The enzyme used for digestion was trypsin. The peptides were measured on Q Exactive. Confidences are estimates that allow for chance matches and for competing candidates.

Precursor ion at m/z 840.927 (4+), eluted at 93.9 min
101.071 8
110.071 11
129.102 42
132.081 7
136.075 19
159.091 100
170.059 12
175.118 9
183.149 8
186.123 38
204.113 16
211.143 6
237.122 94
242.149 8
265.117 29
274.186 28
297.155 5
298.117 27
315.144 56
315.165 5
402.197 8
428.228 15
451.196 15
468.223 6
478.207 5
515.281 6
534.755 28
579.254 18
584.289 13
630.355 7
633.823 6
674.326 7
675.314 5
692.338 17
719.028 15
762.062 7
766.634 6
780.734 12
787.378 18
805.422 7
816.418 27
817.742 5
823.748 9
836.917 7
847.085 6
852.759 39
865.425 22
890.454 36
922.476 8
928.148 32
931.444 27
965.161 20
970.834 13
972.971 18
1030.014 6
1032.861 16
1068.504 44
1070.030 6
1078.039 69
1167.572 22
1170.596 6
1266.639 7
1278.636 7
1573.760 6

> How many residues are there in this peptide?
Length: 30 residues.

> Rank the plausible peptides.
1. TYWQLLSEGKPLSQGVGSYVVHDGENLEVR - very strong, 99%

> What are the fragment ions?
imm. W (159.09), a2 (237.12), y20++ (1078.04), int(WQ) (315.14), y9 (1068.50), y24+++ (852.76), int(GK) (186.12), y25+++ (890.45), y26+++ (928.15), b2 (265.12), y9++ (534.76), y2 (274.19), y8 (931.44), y7 (816.42), y16++ (865.43), y10 (1167.57), imm. Y (136.08), y18++ (972.97), b4 (579.25), y14++ (787.38), b5 (692.34), y28+++ (1032.86), b3 (451.20), int(WQL) (428.23), y20+++ (719.03), y27+++ (970.83), y10++ (584.29), y22+++ (780.73), imm. H (110.07), y1 (175.12), y23+++ (823.75), int(PL-CO) (183.15), imm. Q (101.07), int(SEGK) (402.20), int(QL) (242.15), y15++ (836.92), y5 (630.36), b6 (805.42), y24++ (1278.64), b5-H2O (674.33), y11 (1266.64), y11++ (633.82), y14 (1573.76), y22++ (1170.60), int(PL) (211.14), int(EGK-H2O) (297.16), int(YWQ) (478.21), int(EGK) (315.17), b5-NH3 (675.31)

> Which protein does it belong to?
Transcobalamin 1 (TCN1, A0A9L0T6I6), residues 403 to 432.

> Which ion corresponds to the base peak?
m/z 159.091 is imm. W: the immonium ion of tryptophan.